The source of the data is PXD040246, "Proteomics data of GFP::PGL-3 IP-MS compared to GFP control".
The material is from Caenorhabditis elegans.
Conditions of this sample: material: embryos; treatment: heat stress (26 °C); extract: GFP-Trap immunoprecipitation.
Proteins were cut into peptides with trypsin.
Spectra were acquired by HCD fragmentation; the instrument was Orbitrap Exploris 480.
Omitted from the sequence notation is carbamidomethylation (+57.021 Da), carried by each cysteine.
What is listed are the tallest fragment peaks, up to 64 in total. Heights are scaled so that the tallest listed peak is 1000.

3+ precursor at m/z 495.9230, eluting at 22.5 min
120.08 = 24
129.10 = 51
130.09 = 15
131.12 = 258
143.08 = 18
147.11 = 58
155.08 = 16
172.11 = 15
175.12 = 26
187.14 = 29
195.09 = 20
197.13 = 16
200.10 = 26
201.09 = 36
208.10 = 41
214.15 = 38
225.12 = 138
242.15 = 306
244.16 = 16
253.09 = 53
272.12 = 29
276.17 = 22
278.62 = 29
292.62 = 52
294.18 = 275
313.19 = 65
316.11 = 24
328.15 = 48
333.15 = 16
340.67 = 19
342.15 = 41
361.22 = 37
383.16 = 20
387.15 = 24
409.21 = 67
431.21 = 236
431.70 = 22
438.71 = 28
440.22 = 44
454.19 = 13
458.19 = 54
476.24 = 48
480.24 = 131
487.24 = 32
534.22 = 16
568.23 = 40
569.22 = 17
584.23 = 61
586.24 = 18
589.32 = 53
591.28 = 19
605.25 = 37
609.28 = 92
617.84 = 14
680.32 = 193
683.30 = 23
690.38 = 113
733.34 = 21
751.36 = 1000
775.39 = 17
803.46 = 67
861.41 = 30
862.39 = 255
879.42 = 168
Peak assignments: 175.12 (y1 +R), 361.22 (y3 +VS), 476.24 (y4 +D), 589.32 (y5 +I), 690.38 (y6 +T), 803.46 (y7 +L), 253.09 (b2 +DH), 584.23 (b5 +HGH), 292.62 (b5++), 683.30 (b6 +V), 342.15 (b6++), 172.11 (y3-H2O++), 333.15 (b6-H2O++), 879.42 (b8-H2O), 440.22 (b8-H2O++)
Top hit: DHHGHVLTIDVSR (0.99)
Mods: none; Formula: C63H100N22O20; Theoretical neutral mass: 1484.7484 Da; Precursor mass error: -0.8 ppm; Intensity explained: 17%; Taxon: Caenorhabditis elegans